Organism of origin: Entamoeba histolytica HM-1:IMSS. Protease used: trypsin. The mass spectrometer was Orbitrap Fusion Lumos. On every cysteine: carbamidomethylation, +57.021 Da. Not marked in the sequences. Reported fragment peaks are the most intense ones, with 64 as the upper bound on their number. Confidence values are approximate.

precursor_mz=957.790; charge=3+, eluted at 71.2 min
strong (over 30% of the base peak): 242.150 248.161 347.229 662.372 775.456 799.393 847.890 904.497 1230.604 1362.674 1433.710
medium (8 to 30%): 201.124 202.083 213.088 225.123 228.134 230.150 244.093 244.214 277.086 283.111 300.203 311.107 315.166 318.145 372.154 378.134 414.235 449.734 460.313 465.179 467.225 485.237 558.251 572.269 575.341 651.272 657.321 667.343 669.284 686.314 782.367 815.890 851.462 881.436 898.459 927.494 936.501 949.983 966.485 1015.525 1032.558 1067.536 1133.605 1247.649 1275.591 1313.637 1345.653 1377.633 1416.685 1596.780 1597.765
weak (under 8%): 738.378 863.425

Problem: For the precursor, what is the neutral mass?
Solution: Subtract 1.00728 from the m/z and multiply the result by 3: 2870.348 Da.

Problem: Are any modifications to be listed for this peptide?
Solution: Yes. To report: oxidation on M11.

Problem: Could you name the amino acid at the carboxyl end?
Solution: Lysine, i.e. K.

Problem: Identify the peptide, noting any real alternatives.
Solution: LQDQSNLVTEM(ox)YADNTQEISDIVTK
Estimated probability: 99%

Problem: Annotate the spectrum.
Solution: VT internal at 201.12, SN internal at 202.08, b2-NH3 at 225.12, NL internal at 228.13, y2-H2O at 230.15, b2 at 242.15, QD internal at 244.09, y2 at 248.16, EM(ox) internal at 277.09, M(ox)Y-CO internal at 283.11, M(ox)Y internal at 311.11, SNL internal at 315.17, y3 at 347.23, QDQ internal at 372.15, TEM(ox) internal at 378.13, SNLV internal at 414.24, y4 at 460.31, b4-H2O at 467.23, b4 at 485.24, b5 at 572.27, y5 at 575.34, y6 at 662.37, b6-NH3 at 669.28, b6 at 686.31, y7 at 775.46, b7-NH3 at 782.37, b7 at 799.39, b8-NH3 at 881.44, b8 at 898.46, y8 at 904.50, y9-NH3 at 1015.53, y9 at 1032.56, y10 at 1133.61, y11 at 1247.65, b11 at 1275.59, y12-NH3 at 1345.65, y12 at 1362.67, y13-NH3 at 1416.69, y13 at 1433.71, y14 at 1596.78
Apparently also in the isolation window: GYPGYM(ox)YTDLASIYER, charge 2, m/z 957.93; its peaks: b3 at 318.15, y5 at 667.34, y6 at 738.38, y7 at 851.46, y8 at 966.49, y9 at 1067.54, y10 at 1230.60, y11 at 1377.63